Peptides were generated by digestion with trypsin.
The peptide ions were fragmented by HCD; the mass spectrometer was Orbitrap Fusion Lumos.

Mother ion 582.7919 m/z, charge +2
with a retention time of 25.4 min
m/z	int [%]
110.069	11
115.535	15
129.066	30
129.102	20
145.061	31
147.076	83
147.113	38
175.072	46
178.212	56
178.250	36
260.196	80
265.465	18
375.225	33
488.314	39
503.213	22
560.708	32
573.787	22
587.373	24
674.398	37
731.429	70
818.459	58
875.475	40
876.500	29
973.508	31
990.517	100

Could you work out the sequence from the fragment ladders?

Precursor: m/z 582.7919; charge: 2+; neutral mass: 1163.569 Da.

y series, reading in from the C-terminus, initial value water plus a proton (19.018):
y1 147.113: +128.095 = K
y2 260.196: +113.083 = L/I
y3 375.225: +115.029 = D
y4 488.314: +113.089 = L/I
y5 587.373: +99.059 = V
y6 674.398: +87.025 = S
y7 731.429: +57.031 = G
y8 818.459: +87.030 = S
y9 875.475: +57.016 = G
y10 990.517: +115.042 = D
The whole peptide (MH+) lies 174.06 above the last y ion, matching possibly A + C, or S + S (order not shown)

Putting the steps together: (174.06 Da)DGSGSVLDLK. This is not a full sequence. L is written for L/I.

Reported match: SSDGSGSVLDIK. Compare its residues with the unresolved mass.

SS weighs 174.064, for the gap of 174.06.
Calculated mass 1163.567 Da; observed 1163.569 Da.

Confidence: secure
Fragment assignments:
| m/z | ion |
|---|---|
| 990.517 | y10 |
| 147.076 | a2 |
| 260.196 | y2 |
| 731.429 | y7 |
| 818.459 | y8 |
| 175.072 | b2 |
| 875.475 | y9 |
| 488.314 | y4 |
| 147.113 | y1 |
| 674.398 | y6 |
| 375.225 | y3 |
| 145.061 | internal-GS |
| 587.373 | y5 |
| 573.787 | prec-H2O++ |
| 129.102 | y1-H2O |